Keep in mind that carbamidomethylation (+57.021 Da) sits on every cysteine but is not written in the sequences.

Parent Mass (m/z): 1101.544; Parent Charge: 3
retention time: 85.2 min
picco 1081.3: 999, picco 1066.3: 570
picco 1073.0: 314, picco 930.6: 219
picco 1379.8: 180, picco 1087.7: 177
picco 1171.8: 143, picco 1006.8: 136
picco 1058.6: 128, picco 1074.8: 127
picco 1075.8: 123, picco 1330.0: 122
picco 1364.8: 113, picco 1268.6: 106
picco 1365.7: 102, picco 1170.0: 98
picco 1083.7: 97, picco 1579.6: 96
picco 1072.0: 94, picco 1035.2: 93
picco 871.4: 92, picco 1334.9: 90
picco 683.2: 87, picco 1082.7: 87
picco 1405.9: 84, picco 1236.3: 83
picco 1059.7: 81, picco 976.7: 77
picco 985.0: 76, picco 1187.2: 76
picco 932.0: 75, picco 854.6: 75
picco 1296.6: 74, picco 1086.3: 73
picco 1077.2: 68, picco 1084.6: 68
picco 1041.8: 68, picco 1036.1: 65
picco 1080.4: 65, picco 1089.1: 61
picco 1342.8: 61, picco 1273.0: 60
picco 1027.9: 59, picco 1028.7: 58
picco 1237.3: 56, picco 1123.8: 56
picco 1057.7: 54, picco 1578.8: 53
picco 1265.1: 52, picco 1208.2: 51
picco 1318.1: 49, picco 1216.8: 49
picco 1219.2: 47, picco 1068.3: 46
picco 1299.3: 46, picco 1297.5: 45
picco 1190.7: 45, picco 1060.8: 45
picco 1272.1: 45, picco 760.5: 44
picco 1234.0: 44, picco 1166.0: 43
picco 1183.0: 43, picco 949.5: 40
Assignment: no confident match

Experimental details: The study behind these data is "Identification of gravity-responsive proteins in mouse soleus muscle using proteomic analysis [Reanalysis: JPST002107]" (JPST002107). Sample organism: Mus musculus. Conditions of this sample: strain: C57BL/6J; material: soleus muscle; treatment: hindlimb unloading. The digest was prepared with trypsin. Tandem mass spectra were obtained on LTQ Orbitrap Elite. Fragment masses are of low resolution, good to about 0.5 m/z.